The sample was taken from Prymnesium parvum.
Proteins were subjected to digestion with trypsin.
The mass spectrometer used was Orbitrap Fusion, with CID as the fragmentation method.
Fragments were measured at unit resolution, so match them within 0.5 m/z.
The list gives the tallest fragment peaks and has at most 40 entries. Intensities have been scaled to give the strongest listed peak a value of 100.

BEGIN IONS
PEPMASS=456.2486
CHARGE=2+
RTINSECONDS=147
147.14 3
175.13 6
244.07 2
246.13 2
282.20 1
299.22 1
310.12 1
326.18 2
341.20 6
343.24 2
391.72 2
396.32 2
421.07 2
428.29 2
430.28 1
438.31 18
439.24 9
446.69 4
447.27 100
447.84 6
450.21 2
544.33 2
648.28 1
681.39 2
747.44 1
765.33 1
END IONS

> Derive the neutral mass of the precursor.
Taking the proton mass 1.00728 off the m/z and then multiplying by 2 gives 910.483 Da.

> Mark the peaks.
y1 at 147.14 | y2 at 246.13 | p-H2O²⁺ at 447.27

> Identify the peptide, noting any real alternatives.
ETHNAIVK
Chance of being right: 0.99
Other contenders: nothing close